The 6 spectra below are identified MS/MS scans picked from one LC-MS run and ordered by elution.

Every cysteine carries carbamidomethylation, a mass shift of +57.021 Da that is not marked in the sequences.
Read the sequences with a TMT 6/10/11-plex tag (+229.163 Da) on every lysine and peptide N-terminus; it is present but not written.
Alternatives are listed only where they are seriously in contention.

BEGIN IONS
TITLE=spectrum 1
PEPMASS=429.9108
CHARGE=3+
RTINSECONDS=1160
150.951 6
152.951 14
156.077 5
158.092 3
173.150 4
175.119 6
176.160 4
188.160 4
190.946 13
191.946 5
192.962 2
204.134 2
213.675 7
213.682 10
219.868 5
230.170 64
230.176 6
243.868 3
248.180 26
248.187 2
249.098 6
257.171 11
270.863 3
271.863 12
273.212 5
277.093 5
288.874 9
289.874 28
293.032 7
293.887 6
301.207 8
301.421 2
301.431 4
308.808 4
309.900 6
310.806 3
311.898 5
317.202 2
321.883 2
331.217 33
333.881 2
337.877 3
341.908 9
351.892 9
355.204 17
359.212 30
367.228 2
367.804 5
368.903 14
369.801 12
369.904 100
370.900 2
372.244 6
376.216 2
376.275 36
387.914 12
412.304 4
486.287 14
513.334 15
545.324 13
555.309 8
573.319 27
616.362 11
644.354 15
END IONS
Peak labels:
m/z 230.170: intact tag
m/z 257.171: y2++
m/z 273.212: a1+
m/z 301.207: b1+
m/z 372.244: b2+
m/z 376.275: y1+
m/z 486.287: b4+
m/z 513.334: y2+
m/z 545.324: a5+
m/z 555.309: b5-H2O+
m/z 573.319: b5+
m/z 616.362: a6+
m/z 644.354: b6+
Candidate sequences:
1. AAGGSAMHK | strong
Molecular formula: C49[13C]8H96N14[15N]2O15S
Monoisotopic mass: 1286.7171 Da
Error: -5.1 ppm
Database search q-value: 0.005
Precursor neutral mass: 1286.711 Da

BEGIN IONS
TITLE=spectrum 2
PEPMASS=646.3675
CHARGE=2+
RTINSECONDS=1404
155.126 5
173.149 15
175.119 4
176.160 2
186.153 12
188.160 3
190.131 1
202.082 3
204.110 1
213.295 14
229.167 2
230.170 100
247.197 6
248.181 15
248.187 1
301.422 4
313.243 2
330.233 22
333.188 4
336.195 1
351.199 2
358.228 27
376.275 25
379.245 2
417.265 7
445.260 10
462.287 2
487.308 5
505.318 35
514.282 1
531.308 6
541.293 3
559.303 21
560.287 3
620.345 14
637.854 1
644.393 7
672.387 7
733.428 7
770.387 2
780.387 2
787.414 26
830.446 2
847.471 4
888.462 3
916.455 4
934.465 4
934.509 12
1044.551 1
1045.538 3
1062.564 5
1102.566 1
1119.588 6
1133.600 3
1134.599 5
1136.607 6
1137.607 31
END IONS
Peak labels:
m/z 202.082: internal SN
m/z 230.170: intact tag
m/z 330.233: a1+
m/z 358.228: b1+
m/z 376.275: y1+
m/z 417.265: a2+
m/z 445.260: b2+
m/z 487.308: y2-H2O+
m/z 505.318: y2+
m/z 531.308: a3+
m/z 541.293: b3-H2O+
m/z 559.303: b3+
m/z 620.345: y3+
m/z 637.854: prec-NH3++
m/z 644.393: a4+
m/z 672.387: b4+
m/z 733.428: y4+
m/z 770.387: b5-NH3+
m/z 787.414: b5+
m/z 830.446: y5-NH3+
m/z 847.471: y5+
m/z 888.462: a6+
m/z 916.455: b6+
m/z 934.509: y6+
Candidate sequences:
1. QSNLDEK | very strong
Molecular formula: C49[13C]8H96N12[15N]2O19
Monoisotopic mass: 1290.7185 Da
Error: +1.5 ppm
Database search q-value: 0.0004
Precursor neutral mass: 1290.720 Da

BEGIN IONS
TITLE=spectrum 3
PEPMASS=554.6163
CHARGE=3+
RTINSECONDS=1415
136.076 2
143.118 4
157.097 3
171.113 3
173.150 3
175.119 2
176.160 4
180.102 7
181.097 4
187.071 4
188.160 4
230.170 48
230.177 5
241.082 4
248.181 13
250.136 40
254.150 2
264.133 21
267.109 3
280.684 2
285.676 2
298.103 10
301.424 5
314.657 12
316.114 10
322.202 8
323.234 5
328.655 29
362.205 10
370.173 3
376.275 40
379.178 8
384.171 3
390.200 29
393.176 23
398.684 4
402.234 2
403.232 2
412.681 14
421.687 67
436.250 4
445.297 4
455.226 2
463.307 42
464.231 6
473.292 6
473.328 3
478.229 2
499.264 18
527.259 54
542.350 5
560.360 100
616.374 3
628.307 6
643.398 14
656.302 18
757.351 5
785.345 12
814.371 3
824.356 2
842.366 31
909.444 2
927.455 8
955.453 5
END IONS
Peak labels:
m/z 143.118: internal GL-CO
m/z 171.113: internal GL
m/z 187.071: internal EG
m/z 230.170: intact tag
m/z 264.133: b2++
m/z 267.109: internal HE
m/z 280.684: y3++
m/z 298.103: internal EEG-H2O
m/z 316.114: internal EEG
m/z 328.655: b3++
m/z 362.205: a1+
m/z 376.275: y1+
m/z 384.171: b4-H2O++
m/z 390.200: b1+
m/z 393.176: b4++
m/z 402.234: y5-NH3++
m/z 412.681: b5-H2O++
m/z 421.687: b5++
m/z 445.297: y2-H2O+
m/z 463.307: y2+
m/z 478.229: b6++
m/z 499.264: a2+
m/z 527.259: b2+
m/z 542.350: y3-H2O+
m/z 560.360: y3+
m/z 628.307: a3+
m/z 643.398: y4-CH4SO+
m/z 656.302: b3+
m/z 757.351: a4+
m/z 785.345: b4+
m/z 814.371: a5+
m/z 824.356: b5-H2O+
m/z 842.366: b5+
m/z 927.455: a6+
m/z 955.453: b6+
Candidate sequences:
1. CHEEGLM[Oxidation]PSK | very strong
Molecular formula: C64[13C]8H118N16[15N]2O22S2
Monoisotopic mass: 1660.8319 Da
Error: -2.9 ppm
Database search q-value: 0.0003
Precursor neutral mass: 1660.827 Da

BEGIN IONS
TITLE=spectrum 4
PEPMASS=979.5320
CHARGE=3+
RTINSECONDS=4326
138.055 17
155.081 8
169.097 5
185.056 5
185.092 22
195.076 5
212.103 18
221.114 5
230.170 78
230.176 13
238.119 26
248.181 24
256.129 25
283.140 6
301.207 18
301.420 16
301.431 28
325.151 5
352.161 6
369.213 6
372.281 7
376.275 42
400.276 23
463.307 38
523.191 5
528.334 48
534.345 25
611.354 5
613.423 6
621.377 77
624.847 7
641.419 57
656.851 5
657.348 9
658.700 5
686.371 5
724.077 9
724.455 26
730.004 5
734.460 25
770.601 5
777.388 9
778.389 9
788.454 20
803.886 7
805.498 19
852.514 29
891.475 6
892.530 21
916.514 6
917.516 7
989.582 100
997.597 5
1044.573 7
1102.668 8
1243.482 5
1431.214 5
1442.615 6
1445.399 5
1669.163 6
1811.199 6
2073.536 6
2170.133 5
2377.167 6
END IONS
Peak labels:
m/z 185.092: internal PS
m/z 230.170: intact tag
m/z 238.119: internal PSA-H2O
m/z 256.129: internal PSA
m/z 301.207: b1+
m/z 369.213: internal LPSA
m/z 372.281: a2+
m/z 376.275: y1+
m/z 400.276: b2+
m/z 463.307: y2+
m/z 528.334: b3+
m/z 534.345: y3+
m/z 613.423: a4+
m/z 621.377: y4+
m/z 641.419: b4+
m/z 724.455: b5-CH4SO+
m/z 734.460: y5+
m/z 788.454: b5+
m/z 805.498: y6+
m/z 852.514: b6-CH4SO+
m/z 892.530: y7+
m/z 916.514: b6+
m/z 917.516: b6+ isotope
m/z 989.582: y8+
m/z 1044.573: b7+
m/z 1102.668: y9+
Candidate sequences:
1. AVQLM[Oxidation]QQM[Oxidation]ANSNGSILPSALSASK | strong
Molecular formula: C118[13C]8H216N32[15N]2O41S2
Monoisotopic mass: 2935.5513 Da
Error: +7.8 ppm
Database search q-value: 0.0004
Precursor neutral mass: 2935.574 Da

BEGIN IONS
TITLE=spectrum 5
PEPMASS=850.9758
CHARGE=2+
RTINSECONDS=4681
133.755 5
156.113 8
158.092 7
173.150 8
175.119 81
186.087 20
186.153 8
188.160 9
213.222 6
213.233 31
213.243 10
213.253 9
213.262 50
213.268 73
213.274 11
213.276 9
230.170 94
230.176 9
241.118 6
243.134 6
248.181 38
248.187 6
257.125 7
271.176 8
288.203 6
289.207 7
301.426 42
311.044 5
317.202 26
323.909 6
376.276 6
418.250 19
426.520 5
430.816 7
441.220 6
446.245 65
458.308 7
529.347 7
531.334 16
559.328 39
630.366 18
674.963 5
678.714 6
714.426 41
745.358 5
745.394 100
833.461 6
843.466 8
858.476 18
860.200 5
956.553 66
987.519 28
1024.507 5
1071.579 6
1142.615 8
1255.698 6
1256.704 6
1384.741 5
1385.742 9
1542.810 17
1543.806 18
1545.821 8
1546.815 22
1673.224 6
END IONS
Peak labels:
m/z 158.092: y1-NH3+
m/z 175.119: y1+
m/z 186.087: internal GQ
m/z 230.170: intact tag
m/z 243.134: internal EI
m/z 257.125: internal GQA
m/z 271.176: y2-NH3+
m/z 288.203: y2+
m/z 289.207: a1+
m/z 317.202: b1+
m/z 418.250: a2+
m/z 446.245: b2+
m/z 458.308: y4+
m/z 529.347: y5+
m/z 531.334: a3+
m/z 559.328: b3+
m/z 630.366: b4+
m/z 714.426: y7+
m/z 745.394: b5+
m/z 843.466: y8+
m/z 858.476: b6+
m/z 956.553: y9+
m/z 987.519: b7+
m/z 1071.579: y10+
m/z 1142.615: y11+
m/z 1255.698: y12+
m/z 1256.704: y12+ isotope
m/z 1384.741: y13+
Candidate sequences:
1. SEIADLEGQAAVLR | very strong
Molecular formula: C70[13C]4H126N19[15N]O25
Monoisotopic mass: 1699.9308 Da
Error: +3.7 ppm
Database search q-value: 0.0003
Precursor neutral mass: 1699.937 Da

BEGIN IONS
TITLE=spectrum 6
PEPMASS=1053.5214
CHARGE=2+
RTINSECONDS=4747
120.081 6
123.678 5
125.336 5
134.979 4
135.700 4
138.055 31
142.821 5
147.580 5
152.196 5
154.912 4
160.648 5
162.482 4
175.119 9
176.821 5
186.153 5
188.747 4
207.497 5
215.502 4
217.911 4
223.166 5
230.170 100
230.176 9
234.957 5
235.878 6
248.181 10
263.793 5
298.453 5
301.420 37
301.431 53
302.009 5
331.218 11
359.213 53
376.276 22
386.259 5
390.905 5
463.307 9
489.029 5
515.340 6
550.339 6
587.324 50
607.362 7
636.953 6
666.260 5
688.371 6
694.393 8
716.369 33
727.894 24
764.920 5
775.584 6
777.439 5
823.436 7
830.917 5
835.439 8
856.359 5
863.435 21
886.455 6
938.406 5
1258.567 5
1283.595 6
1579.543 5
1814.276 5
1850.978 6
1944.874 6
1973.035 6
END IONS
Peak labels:
m/z 120.081: immonium F
m/z 230.170: intact tag
m/z 331.218: a1+
m/z 359.213: b1+
m/z 376.276: y1+
m/z 463.307: y2+
m/z 550.339: y3+
m/z 587.324: b3+
m/z 607.362: y4+
m/z 688.371: a4+
m/z 694.393: y5+
m/z 716.369: b4+
m/z 823.436: y6+
m/z 835.439: a5+
m/z 863.435: b5+
m/z 1283.595: b9+
Candidate sequences:
1. EIDEFFSADESGSSK | very strong
Molecular formula: C86[13C]8H142N18[15N]2O34
Monoisotopic mass: 2105.0206 Da
Error: +3.6 ppm
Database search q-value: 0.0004
Precursor neutral mass: 2105.028 Da

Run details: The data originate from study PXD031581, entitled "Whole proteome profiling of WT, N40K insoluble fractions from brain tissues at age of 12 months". Organism: Mus musculus. Experimental condition: run type: fraction series; material: hippocampus; time: 12 months of age; extract: RIPA-insoluble fraction (8 M urea, 2% SDS); tmt mix: wild type and N40K transgenic; fraction: 29. Protein cleavage by trypsin. Instrument: Q Exactive HF; fragmentation: HCD.